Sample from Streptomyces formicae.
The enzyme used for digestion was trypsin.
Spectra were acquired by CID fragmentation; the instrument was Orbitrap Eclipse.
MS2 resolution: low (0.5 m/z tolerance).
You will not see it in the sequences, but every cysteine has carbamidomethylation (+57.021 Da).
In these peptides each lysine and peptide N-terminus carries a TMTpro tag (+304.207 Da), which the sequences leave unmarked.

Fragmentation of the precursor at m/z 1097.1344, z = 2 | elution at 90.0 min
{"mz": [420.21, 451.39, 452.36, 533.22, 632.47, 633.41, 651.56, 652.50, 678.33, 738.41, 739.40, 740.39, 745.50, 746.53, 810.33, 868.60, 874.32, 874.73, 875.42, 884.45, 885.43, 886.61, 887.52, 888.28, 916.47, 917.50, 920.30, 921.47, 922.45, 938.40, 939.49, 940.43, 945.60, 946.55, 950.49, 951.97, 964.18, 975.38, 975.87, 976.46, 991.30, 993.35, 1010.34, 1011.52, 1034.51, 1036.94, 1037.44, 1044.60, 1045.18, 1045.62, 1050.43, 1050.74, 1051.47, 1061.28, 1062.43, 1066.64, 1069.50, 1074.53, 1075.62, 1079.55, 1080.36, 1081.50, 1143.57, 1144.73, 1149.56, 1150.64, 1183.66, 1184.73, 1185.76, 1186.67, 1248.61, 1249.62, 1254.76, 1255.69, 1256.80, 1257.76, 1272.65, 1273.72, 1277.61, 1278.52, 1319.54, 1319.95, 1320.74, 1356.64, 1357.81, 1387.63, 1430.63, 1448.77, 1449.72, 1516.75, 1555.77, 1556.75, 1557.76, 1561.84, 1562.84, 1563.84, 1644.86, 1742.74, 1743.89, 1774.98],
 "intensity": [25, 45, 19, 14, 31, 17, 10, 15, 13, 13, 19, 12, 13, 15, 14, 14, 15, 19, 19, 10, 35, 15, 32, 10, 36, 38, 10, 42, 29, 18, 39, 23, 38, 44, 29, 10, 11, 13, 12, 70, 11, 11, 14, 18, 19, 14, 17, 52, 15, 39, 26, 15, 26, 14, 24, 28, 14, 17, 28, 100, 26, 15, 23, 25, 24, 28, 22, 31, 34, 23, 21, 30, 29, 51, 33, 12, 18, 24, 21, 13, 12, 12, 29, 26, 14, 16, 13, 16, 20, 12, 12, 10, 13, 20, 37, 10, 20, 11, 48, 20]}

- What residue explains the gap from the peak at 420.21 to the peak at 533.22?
  Taking the difference yields 113.01, in agreement with leucine or isoleucine (L/I), residue mass 113.08.

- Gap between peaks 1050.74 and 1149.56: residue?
  Observed difference: 98.82. Matching residue: valine (V). Residue mass: 99.07.

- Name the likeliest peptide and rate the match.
  DLVIEAVVENEQVK
Estimated confidence: 99%
Could also be: none close

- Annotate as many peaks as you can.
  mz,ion
420.21,b1
451.39,y1
452.36,y1 13C
533.22,b2
632.47,b3
633.41,b3 13C
745.50,b4
887.52,y13++
921.47,y5
922.45,y5 13C
945.60,b6
1044.60,b7
1050.74,y6
1149.56,y7
1248.61,y8
1254.76,b9-H2O
1448.77,y10
1561.84,y11

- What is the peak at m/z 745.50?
  m/z 745.50 is assigned as b4, that is, the first 4 residues (DLVI), charge 1+.